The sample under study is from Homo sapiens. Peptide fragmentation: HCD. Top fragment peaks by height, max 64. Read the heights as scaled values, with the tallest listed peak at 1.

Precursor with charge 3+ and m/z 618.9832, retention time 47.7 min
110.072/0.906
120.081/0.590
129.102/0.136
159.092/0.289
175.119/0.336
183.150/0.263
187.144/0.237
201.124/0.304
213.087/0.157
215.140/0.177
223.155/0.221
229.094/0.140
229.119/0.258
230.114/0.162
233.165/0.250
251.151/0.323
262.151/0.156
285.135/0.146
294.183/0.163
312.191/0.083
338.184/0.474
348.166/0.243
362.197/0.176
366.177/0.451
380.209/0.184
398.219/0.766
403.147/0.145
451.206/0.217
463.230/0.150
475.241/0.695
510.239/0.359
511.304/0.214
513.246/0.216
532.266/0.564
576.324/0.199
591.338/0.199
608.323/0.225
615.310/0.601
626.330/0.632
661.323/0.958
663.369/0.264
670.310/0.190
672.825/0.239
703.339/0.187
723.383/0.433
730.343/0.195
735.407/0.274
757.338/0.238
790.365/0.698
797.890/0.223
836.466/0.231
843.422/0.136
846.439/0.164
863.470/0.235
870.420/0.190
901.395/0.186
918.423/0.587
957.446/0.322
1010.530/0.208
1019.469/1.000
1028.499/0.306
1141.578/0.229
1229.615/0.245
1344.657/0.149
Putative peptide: LFHLDPITQEWHYR
Match probability: 0.99
Elemental formula: C88H123N23O22; Monoisotopic mass: 1853.9213 Da; Protein match: Oxysterol-binding protein-related protein 5 (OSBPL5, Q9H0X9); Position in protein: 695-708; Organism: Homo sapiens; Neutral mass: 1853.928 Da; Order not shown by the fragments: L1-F2
Identified fragments: immonium H (110.07) | immonium F (120.08) | immonium W (159.09) | y1 (175.12) | int(IT-CO) (187.14) | int(LD-CO) (201.12) | int(DP) (213.09) | int(IT) (215.14) | int(HL-CO) (223.16) | int(LD) (229.12) | int(TQ) (230.11) | a2 (233.17) | int(HL) (251.15) | int(FH) (285.14) | int(PIT-H2O) (294.18) | int(PIT) (312.19) | y2 (338.18) | b6^2+ (362.20) | int(HLD) (366.18) | b3-H2O (380.21) | b3 (398.22) | y6-NH3^2+ (451.21) | int(HLDP) (463.23) | y3 (475.24) | y7^2+ (510.24) | b4 (511.30) | int(FHLD) (513.25) | y12^3+ (532.27) | b5-H2O (608.32) | y9^2+ (615.31) | b5 (626.33) | y4 (661.32) | y10^2+ (672.83) | b6 (723.38) | y5 (790.37) | y12^2+ (797.89) | b7 (836.47) | y6-NH3 (901.40) | y6 (918.42) | y7 (1019.47) | y9 (1229.62)